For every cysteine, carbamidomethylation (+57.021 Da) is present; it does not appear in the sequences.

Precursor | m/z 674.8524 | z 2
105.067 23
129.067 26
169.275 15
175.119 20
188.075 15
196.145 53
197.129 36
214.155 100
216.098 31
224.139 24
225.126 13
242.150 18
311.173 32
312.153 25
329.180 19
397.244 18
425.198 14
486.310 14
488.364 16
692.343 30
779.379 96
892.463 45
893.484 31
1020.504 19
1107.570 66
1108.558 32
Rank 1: QISQLSGGQFQR [99%]
Modifications: none | Molecular formula: C57H93N19O19 | Theoretical neutral mass: 1347.6895 Da | Error: +0.5 ppm | Share of listed intensity explained: 62% | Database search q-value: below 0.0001 | Protein: Manganese ABC transporter, ATP-binding protein (psaB, A0A0H2UR84) | Position in protein: 130-141 | Protein's organism: Streptococcus pneumoniae | Measured neutral mass: 1347.690 Da | Order not shown by the fragments: Q1-I2, G7-Q11
Identified fragments: a2 214.155 | y7 779.379 | y10 1107.570 | y8 892.463 | b3-H2O 311.173 | SQ internal 216.098 | y6 692.343 | b3-NH3 312.153 | b2-H2O 224.139 | y1 175.119 | b3 329.180 | b2 242.150 | b2-NH3 225.126

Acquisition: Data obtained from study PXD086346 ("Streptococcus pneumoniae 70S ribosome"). Material from Streptococcus pneumoniae TIGR4 was analysed. Digestion: trypsin. The data come from Q Exactive HF.